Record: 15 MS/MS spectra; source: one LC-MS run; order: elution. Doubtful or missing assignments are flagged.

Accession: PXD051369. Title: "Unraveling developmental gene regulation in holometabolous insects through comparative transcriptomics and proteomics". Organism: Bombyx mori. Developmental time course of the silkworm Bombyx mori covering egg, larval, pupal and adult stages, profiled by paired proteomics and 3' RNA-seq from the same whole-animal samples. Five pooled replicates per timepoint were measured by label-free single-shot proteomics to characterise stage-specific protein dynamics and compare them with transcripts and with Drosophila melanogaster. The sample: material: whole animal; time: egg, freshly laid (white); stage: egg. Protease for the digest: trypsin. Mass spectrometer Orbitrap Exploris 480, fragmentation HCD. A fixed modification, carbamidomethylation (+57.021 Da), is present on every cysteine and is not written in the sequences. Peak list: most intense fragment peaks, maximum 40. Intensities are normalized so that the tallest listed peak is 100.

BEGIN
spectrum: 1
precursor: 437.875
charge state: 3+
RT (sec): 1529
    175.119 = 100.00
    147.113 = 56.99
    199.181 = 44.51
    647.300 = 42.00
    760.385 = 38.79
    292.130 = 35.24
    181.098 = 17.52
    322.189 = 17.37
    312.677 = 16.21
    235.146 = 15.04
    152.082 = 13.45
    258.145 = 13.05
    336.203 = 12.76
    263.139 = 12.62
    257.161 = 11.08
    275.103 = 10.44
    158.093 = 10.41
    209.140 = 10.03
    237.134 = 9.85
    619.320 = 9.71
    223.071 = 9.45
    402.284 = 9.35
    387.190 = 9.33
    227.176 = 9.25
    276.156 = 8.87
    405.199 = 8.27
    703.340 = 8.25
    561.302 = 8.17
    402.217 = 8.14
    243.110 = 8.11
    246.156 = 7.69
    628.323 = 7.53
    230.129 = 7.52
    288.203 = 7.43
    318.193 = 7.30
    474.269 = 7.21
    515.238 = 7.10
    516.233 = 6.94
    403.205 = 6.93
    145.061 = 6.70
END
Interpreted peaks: -
Rank 1: none found
Measured neutral mass: 1310.603 Da

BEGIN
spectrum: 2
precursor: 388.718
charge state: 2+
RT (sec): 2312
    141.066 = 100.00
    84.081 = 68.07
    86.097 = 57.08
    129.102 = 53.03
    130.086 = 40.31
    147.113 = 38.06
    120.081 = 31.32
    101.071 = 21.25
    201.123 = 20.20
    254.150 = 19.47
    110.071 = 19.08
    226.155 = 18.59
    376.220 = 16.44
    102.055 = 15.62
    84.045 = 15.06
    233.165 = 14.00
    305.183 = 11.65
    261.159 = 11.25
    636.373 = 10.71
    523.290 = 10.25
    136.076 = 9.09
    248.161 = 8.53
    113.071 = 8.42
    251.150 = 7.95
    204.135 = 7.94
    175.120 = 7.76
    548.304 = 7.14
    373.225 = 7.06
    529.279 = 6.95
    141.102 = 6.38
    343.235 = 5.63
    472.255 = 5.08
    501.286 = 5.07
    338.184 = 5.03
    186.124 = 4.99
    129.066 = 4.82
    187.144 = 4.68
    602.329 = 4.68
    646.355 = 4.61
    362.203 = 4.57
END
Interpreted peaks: y1 = 147.11; y2 = 248.16; y3 = 305.18; b4 = 472.26; b5 = 529.28; y1-H2O = 129.10; y1-NH3 = 130.09; Imm-Q-NH3 = 84.05; Imm-K-NH3 = 84.08; Imm-Q = 101.07
Rank 1: TKQNGTK
Probability: 0.55
Measured neutral mass: 775.421 Da

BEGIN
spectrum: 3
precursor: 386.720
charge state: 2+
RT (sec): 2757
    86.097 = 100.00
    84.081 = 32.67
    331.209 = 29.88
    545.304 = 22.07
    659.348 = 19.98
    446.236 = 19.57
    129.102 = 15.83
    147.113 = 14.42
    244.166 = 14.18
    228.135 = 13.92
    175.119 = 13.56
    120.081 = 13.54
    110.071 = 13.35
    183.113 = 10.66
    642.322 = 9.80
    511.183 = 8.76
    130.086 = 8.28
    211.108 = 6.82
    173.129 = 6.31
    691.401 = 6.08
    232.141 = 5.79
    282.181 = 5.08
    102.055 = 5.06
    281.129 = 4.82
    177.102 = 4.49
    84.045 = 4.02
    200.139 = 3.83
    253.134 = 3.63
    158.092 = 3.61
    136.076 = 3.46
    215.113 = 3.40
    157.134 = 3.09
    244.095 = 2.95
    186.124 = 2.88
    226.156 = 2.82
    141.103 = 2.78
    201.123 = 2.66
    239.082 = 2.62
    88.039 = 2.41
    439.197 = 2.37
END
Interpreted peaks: y1 = 175.12; y2 = 232.14; y3 = 331.21; y4 = 446.24; y5 = 545.30; y6 = 659.35; b2 = 228.14; y1-NH3 = 158.09; y2-NH3 = 215.11; y6-NH3 = 642.32; b2-NH3 = 211.11; a2 = 200.14; Imm-L/I = 86.10; Imm-D = 88.04
Rank 1: LNVDVGR
Probability: 0.98
From protein: BRISC and BRCA1-A complex member 2 (A0A8R2ATF2)
Organism: Bombyx mori
Measured neutral mass: 771.425 Da

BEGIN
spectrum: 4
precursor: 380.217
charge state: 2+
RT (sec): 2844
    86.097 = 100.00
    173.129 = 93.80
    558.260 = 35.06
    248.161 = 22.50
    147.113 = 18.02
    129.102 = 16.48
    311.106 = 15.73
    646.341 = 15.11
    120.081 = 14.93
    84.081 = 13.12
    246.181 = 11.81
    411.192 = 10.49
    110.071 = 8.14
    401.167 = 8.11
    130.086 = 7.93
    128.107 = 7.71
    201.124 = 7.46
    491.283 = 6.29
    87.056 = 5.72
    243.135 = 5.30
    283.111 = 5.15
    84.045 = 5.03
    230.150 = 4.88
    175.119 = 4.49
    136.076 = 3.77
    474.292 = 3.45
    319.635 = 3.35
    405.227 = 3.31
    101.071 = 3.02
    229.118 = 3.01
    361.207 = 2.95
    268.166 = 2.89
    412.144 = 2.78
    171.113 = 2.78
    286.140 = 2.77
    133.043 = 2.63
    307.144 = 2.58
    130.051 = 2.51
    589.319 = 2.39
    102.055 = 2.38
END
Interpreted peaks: y1 = 147.11; y2 = 246.18; y3 = 361.21; y4 = 474.29; y5 = 589.32; y6 = 646.34; b2 = 171.11; b3 = 286.14; y1-H2O = 129.10; y1-NH3 = 130.09; internal-GDID = 401.17; Imm-K-NH3 = 84.08; Imm-L/I = 86.10
Rank 1: IGDIDVK
Probability: 0.95
Measured neutral mass: 758.419 Da

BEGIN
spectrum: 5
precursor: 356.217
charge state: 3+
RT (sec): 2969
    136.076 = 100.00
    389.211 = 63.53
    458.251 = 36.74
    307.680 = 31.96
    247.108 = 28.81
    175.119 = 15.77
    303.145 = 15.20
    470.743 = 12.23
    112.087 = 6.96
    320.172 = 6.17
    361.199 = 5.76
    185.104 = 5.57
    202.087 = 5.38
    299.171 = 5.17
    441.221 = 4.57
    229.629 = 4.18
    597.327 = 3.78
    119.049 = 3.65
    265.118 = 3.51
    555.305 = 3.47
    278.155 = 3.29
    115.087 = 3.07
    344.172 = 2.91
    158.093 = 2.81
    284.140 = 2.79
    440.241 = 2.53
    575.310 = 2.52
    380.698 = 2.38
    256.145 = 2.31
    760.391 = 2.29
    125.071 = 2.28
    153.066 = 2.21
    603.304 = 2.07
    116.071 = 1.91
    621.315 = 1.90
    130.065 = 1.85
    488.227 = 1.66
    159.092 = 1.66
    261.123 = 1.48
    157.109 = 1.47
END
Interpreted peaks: -
Rank 1: no peptide assigned
Measured neutral mass: 1065.629 Da

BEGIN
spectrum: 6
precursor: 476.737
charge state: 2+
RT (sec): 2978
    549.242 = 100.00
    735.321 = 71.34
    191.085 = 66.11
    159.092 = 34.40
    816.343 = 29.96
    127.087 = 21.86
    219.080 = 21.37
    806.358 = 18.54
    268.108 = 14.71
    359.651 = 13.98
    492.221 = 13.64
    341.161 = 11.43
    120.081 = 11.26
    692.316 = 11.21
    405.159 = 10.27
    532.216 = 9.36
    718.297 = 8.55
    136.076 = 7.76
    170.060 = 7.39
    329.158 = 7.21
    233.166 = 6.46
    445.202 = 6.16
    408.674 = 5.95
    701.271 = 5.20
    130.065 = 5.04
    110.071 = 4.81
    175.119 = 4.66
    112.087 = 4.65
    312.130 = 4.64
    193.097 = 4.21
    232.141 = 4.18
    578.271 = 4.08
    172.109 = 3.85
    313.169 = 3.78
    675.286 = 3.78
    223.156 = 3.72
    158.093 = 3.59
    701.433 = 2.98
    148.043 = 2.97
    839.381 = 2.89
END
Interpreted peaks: y1 = 175.12; y2 = 232.14; y5 = 578.27; y6 = 692.32; y7 = 839.38; y1-NH3 = 158.09; y6-NH3 = 675.29; a2 = 233.17; Imm-R-NH3 = 112.09; Imm-F = 120.08
Rank 1: LFNSVCGR
Probability: 0.90
From protein: COP9 signalosome complex subunit 5 (JM, B9VTR3)
Organism: Bombyx mori
Measured neutral mass: 951.459 Da

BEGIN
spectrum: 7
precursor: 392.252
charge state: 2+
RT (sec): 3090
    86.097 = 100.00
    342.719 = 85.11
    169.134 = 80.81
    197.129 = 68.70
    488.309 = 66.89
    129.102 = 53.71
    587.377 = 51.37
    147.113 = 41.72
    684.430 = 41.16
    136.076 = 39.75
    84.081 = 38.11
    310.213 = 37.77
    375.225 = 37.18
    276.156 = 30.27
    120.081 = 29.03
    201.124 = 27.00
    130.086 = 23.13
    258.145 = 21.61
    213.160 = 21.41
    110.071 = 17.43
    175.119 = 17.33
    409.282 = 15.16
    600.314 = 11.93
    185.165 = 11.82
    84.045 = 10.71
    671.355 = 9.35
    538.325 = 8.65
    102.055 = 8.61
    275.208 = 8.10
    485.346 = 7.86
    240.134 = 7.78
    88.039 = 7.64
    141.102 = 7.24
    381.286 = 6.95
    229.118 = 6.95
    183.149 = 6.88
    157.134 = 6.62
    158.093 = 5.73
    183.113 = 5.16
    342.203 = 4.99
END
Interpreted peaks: y1 = 147.11; y2 = 276.16; y3 = 375.23; y4 = 488.31; y5 = 587.38; y6 = 684.43; y6^2 = 342.72; b2 = 197.13; b4 = 409.28; y1-H2O = 129.10; y1-NH3 = 130.09; y2-H2O = 258.15; a2 = 169.13; a4 = 381.29; internal-VI-CO = 185.17; internal-VE-CO = 201.12; internal-VI = 213.16; internal-VE = 229.12; internal-PVI = 310.21; internal-IVE = 342.20; internal-PVIVE = 538.33; Imm-E-H2O = 84.05; Imm-K-NH3 = 84.08; Imm-L/I = 86.10; Imm-E = 102.06
Rank 1: VPVIVEK
Probability: 0.95
From protein: Autophagy related protein Atg8 (692938, Q2F5R5)
Organism: Bombyx mori
Measured neutral mass: 782.489 Da

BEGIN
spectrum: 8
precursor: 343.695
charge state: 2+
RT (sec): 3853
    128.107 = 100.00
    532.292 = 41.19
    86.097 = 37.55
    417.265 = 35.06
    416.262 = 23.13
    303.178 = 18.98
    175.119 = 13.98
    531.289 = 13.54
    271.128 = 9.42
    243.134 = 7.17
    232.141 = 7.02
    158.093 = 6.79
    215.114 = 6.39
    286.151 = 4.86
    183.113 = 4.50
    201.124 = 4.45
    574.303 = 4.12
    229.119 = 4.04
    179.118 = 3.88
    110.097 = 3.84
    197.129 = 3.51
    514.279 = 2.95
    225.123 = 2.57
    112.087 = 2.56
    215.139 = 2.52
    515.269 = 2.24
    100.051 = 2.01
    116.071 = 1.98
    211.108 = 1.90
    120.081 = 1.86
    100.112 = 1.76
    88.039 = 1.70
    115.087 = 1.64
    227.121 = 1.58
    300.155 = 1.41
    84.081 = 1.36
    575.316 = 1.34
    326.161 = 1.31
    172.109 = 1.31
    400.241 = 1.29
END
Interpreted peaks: -
Rank 1: unidentified
Measured neutral mass: 685.375 Da

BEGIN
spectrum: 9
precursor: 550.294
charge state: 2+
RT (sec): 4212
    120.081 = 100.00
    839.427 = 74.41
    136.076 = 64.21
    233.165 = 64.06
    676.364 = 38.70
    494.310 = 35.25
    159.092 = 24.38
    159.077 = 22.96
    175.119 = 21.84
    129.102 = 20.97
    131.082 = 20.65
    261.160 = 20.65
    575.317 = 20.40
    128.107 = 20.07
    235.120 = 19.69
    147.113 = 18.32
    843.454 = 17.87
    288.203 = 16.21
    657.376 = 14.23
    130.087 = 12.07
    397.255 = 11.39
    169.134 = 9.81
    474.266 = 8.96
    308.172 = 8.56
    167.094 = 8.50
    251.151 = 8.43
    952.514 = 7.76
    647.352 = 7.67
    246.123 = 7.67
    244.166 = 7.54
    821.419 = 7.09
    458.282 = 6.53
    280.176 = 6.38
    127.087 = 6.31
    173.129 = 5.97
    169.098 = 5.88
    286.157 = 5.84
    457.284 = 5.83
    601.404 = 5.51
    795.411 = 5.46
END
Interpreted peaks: y1 = 175.12; y2 = 288.20; y4 = 474.27; y5 = 575.32; y6 = 676.36; y7 = 839.43; y8 = 952.51; b2 = 261.16; y7-H2O = 821.42; a2 = 233.17; internal-TG-CO = 131.08; internal-TG = 159.08; Imm-F = 120.08; Imm-Y = 136.08
Rank 1: FLYTTGEIR
Probability: 0.99
Measured neutral mass: 1098.573 Da

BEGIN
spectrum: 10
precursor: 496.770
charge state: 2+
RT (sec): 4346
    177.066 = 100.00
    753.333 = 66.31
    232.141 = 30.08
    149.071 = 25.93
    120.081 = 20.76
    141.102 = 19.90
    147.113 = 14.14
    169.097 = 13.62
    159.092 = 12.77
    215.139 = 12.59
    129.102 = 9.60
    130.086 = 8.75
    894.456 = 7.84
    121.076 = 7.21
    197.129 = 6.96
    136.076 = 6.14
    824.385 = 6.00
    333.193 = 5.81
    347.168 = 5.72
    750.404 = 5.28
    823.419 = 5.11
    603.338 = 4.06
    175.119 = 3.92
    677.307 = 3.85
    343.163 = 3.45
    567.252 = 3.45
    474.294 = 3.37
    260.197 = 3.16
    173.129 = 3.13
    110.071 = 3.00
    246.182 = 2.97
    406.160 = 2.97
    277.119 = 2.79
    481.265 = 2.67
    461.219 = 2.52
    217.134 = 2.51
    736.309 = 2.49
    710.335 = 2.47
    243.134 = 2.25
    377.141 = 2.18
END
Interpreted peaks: y1 = 147.11; y2 = 246.18; y4 = 474.29; y5 = 603.34; y6 = 750.40; b2 = 243.13; y1-H2O = 129.10; y1-NH3 = 130.09; a2 = 215.14; Imm-F = 120.08
Rank 1: EIFEEVVK
Probability: 0.90
Measured neutral mass: 991.525 Da

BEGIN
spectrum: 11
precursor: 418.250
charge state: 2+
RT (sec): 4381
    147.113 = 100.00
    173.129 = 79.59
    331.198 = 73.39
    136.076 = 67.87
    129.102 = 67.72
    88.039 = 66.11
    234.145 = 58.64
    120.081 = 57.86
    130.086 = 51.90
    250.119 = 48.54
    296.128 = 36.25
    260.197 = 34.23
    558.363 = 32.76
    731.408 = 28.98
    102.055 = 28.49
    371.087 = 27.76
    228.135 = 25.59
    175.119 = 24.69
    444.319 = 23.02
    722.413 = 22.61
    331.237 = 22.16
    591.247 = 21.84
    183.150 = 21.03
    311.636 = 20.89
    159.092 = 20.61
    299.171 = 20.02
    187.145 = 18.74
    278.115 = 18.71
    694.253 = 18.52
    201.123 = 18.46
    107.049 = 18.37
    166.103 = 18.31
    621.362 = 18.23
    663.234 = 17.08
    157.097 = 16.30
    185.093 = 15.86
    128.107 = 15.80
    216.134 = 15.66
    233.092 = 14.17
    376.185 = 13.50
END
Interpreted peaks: -
Rank 1: unknown
Measured neutral mass: 834.485 Da

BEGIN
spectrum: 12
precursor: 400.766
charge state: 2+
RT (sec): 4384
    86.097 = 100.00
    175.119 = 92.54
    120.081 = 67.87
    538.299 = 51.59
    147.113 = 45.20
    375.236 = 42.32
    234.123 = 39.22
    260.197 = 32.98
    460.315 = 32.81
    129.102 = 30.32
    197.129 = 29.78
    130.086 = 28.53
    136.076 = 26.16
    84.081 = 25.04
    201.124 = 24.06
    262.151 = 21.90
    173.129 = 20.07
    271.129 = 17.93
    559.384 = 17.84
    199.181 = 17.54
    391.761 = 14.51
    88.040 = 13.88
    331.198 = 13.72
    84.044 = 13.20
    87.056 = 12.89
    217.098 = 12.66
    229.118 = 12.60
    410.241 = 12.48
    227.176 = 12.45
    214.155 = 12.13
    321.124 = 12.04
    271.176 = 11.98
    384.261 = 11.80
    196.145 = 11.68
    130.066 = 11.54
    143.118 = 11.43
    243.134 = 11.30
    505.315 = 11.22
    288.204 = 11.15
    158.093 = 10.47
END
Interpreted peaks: y1 = 147.11; y2 = 260.20; y4 = 460.32; y5 = 559.38; y1-H2O = 129.10; y1-NH3 = 130.09; b4-H2O = 410.24; a2 = 214.16; p-H2O^2 = 391.76; Imm-Q-NH3 = 84.04; Imm-K-NH3 = 84.08; Imm-L/I = 86.10
Rank 1: QLVSILK
Probability: 0.75
Measured neutral mass: 799.517 Da

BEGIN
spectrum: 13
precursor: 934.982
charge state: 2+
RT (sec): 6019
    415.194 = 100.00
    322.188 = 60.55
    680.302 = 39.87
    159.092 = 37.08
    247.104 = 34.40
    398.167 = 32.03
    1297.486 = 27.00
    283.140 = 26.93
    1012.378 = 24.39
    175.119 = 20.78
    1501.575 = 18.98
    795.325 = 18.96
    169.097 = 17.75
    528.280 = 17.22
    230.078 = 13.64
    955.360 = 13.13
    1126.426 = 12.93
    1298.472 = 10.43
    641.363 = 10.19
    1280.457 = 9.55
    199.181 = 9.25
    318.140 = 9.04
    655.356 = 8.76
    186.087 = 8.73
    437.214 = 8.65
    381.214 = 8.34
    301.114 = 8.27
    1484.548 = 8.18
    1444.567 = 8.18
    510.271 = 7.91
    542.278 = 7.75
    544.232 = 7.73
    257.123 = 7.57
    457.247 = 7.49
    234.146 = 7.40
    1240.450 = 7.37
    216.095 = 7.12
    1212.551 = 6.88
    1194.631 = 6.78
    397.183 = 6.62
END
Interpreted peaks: y2 = 247.10; y3 = 318.14; y4 = 415.19; y5 = 544.23; b6 = 655.36; y2-NH3 = 230.08; y3-NH3 = 301.11; y4-H2O = 397.18; y4-NH3 = 398.17; b12-H2O = 1194.63; a2 = 199.18; internal-PAN = 283.14; Imm-W = 159.09
Rank 1: LIGWGQIQGGTTIEPANN
Probability: 0.90
From protein: protein-synthesizing GTPase (eIF2g, Q684K3)
Organism: Bombyx mori
Measured neutral mass: 1867.949 Da

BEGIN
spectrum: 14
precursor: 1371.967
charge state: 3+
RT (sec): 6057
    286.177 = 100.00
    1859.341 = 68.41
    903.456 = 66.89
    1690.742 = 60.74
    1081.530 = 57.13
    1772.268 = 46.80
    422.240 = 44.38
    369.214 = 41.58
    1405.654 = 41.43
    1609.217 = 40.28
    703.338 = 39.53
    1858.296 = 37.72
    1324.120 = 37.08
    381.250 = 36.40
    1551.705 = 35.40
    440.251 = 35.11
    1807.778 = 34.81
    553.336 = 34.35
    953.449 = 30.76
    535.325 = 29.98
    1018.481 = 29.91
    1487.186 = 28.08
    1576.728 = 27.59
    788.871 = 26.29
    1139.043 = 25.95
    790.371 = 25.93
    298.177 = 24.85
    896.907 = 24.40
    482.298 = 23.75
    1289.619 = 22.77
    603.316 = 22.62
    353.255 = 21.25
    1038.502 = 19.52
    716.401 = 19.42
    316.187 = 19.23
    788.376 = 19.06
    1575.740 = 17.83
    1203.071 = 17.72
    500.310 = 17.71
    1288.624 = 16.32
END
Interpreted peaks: -
Rank 1: unknown
Measured neutral mass: 4112.879 Da
Seems to contain ions of: ALTITAYYDEYYNQQNSGILTDATDRNDLSPNSETR [z=3] - b3 = 286.18; b5 = 500.31; y6 = 703.34; y7 = 790.37; y8 = 903.46; y9 = 1018.48; y11 = 1288.62; y14 = 1575.74

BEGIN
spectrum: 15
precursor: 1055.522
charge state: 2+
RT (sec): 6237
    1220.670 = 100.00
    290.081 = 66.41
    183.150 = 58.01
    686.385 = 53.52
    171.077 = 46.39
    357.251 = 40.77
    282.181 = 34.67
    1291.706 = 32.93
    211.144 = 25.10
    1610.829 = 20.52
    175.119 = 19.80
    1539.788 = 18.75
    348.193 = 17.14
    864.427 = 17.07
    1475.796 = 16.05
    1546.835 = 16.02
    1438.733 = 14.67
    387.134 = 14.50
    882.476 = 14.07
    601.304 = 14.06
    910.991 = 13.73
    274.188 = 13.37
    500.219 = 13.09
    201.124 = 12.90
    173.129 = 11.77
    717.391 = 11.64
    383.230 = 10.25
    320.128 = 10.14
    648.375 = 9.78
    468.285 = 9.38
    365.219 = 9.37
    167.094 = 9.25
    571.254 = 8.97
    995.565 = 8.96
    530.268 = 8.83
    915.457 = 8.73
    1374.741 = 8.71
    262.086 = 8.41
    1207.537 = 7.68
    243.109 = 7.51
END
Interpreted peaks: -
Rank 1: no reliable match
Measured neutral mass: 2109.029 Da